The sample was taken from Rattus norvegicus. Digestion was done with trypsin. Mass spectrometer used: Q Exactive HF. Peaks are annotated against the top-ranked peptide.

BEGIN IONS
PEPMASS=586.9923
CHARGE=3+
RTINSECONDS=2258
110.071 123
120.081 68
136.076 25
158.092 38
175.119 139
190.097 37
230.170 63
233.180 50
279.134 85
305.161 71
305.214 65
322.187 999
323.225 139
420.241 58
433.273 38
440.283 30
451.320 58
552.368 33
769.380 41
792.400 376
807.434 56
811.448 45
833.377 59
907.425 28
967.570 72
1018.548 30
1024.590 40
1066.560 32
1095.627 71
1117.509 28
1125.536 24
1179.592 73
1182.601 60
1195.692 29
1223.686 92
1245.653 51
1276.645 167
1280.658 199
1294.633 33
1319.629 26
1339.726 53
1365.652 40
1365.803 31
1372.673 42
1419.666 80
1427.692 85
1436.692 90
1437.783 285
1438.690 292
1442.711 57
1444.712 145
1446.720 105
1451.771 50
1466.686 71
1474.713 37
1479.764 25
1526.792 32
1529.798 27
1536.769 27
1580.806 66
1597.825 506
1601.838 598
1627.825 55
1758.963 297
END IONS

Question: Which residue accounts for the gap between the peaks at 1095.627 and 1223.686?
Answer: A residue mass of 128.059, that of glutamine (Q), matches the observed gap of 128.059.

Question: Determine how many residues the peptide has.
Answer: Number of residues: 10.

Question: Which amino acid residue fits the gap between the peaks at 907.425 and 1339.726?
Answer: For a gap of 432.301, the match is lysine (K) with a TMTpro tag, with residue mass 432.302.

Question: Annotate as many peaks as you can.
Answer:
ion	m/z
imm(F)	120.08
y1-NH3	158.09
y1	175.12
y2-NH3	305.16
tag ion	305.21
y2	322.19
b1	420.24
y7	792.40
y8	907.43
b3	967.57
b4	1024.59
b5	1095.63
a6	1195.69
b6	1223.69
y9	1339.73
b8	1437.78
precursor	1758.96

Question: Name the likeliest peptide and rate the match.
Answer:
1) (tmtpro)-DK(tmtpro)DGAQVDFR - 99%

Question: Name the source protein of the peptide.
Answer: RNA binding motif protein 6 (Rbm6, A0A8I6A326), residues 228 to 237.

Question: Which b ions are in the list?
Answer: b1, b3, b4, b5, b6 and b8.

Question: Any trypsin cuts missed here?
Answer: 1 in total, after K2.

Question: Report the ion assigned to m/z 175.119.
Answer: You are looking at y1 at m/z 175.119, which corresponds to the last residue (R), charge 1+.